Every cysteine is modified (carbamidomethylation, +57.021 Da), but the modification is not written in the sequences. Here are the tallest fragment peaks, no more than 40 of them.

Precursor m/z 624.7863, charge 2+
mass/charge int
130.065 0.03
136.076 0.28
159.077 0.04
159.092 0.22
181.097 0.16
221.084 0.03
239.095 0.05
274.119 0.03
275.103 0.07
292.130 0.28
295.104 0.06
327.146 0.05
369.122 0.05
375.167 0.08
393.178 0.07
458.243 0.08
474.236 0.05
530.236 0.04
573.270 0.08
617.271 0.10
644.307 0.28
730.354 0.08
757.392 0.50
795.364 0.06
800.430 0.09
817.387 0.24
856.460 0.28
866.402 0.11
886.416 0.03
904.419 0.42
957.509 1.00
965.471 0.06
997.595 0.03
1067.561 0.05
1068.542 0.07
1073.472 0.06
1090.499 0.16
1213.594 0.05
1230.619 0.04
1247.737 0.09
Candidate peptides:
- ASWSSLSMDEK(+8.01): high
Modified residues: a heavy SILAC label on K11; Molecular formula: C46[13C]6H81N11[15N]2O20S; Theoretical neutral mass: 1247.5584 Da; Matched intensity: 27%; Bonds covered: 6 of 10; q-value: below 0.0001; Neutral mass: 1247.558 Da
Fragment matches:
b2: 159.077
immonium W: 159.092
b3-H2O: 327.146
internal WSSL: 474.236
y4: 530.236
y5: 617.271
y6: 730.354
y7: 817.387
y8-H2O: 886.416
y8: 904.419
y9-NH3: 1073.472
y9: 1090.499

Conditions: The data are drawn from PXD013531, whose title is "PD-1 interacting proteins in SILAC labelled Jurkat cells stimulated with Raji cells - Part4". Sampled organism(s): Homo sapiens. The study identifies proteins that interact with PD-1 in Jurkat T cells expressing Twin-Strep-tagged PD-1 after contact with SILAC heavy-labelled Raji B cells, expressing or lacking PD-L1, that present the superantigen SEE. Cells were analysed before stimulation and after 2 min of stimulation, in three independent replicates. Sample details: strain: Jurkat T cells with heavy-labelled Raji B cells; material: PD-1-OST affinity-purified complexes from cell lysate; extract: Strep-Tactin affinity purification. Proteolysis was carried out with trypsin. The spectra were recorded on Orbitrap Fusion Lumos. Fragments with a clear isotope pattern were recalculated as singly charged ions.